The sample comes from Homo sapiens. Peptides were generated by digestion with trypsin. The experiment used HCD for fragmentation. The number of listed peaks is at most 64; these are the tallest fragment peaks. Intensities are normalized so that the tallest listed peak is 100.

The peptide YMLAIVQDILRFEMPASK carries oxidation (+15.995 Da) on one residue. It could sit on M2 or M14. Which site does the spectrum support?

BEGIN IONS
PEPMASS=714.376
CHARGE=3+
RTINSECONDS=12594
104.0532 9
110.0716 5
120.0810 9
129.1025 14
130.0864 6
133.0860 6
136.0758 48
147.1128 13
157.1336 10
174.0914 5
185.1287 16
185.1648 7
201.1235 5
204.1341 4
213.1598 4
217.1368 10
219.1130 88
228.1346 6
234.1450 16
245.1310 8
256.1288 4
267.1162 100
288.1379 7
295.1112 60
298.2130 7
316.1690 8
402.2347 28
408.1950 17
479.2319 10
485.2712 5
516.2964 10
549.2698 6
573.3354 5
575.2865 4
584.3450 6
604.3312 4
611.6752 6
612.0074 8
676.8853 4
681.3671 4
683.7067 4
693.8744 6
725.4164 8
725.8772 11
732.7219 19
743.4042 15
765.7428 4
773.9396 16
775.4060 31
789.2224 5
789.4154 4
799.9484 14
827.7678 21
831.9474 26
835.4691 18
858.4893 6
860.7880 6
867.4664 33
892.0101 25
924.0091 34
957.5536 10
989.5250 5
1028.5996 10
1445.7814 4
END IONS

The modified site is M14, giving YMLAIVQDILRFEM(ox)PASK. For b2 at 295.1112, y15++ at 867.4664 and y16++ at 924.0091, M14 gives a match and placement on M2 gives none.

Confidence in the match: secure
Assignments:
147.1128: y1
234.1450: y2
402.2347: y4
549.2698: y5
604.3312: y10++
725.8772: y12++
775.4060: y13++
831.9474: y14++
867.4664: y15++
924.0091: y16++
989.5250: y17++
295.1112: b2
408.1950: b3
479.2319: b4
129.1025: y1-H2O
130.0864: y1-NH3
485.2712: y5-CH4SO
693.8744: y12-CH4SO++
743.4042: y13-CH4SO++
799.9484: y14-CH4SO++
835.4691: y15-CH4SO++
892.0101: y16-CH4SO++
267.1162: a2
157.1336: internal-LA-CO
185.1287: internal-LA
185.1648: internal-IV-CO
213.1598: internal-IV
217.1368: internal-ML-CO
228.1346: internal-VQ
245.1310: internal-ML
256.1288: internal-PAS
298.2130: internal-LAI
316.1690: internal-MLA
104.0532: M immonium
120.0810: F immonium
136.0758: Y immonium